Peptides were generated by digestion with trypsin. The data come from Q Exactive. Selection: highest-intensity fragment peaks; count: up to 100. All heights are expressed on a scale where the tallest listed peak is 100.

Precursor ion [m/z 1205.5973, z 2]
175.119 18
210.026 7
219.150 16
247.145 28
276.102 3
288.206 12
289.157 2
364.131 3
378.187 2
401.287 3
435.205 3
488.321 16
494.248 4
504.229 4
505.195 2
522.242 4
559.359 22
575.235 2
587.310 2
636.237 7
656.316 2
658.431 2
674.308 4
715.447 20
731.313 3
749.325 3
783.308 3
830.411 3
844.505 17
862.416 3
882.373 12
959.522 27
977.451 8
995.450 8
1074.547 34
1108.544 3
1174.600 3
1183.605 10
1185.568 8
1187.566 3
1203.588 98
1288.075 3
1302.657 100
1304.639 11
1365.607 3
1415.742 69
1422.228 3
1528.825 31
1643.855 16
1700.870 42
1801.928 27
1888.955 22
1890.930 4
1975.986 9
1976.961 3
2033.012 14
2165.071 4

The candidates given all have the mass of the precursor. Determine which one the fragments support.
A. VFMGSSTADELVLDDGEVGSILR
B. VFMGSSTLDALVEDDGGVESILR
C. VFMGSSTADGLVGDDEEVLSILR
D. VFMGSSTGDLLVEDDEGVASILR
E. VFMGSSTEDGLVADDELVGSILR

VFMGSSTGDLLVEDDEGVASILR, choice D. Count of matched b and y ions: 14 for A, 13 for B, 13 for C, 27 for D and 13 for E.

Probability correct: 99%
Annotated peaks:
m/z 175.119: y1
m/z 288.206: y2
m/z 401.287: y3
m/z 488.321: y4
m/z 559.359: y5
m/z 658.431: y6
m/z 715.447: y7
m/z 844.505: y8
m/z 959.522: y9
m/z 1074.547: y10
m/z 1203.588: y11
m/z 1302.657: y12
m/z 1415.742: y13
m/z 1528.825: y14
m/z 1643.855: y15
m/z 1700.870: y16
m/z 1801.928: y17
m/z 1888.955: y18
m/z 1975.986: y19
m/z 2033.012: y20
m/z 247.145: b2
m/z 378.187: b3
m/z 435.205: b4
m/z 522.242: b5
m/z 882.373: b9
m/z 995.450: b10
m/z 1108.544: b11
m/z 1185.568: y11-H2O
m/z 504.229: b5-H2O
m/z 749.325: b8-H2O
m/z 977.451: b10-H2O
m/z 219.150: a2
m/z 494.248: a5
m/z 276.102: int MGS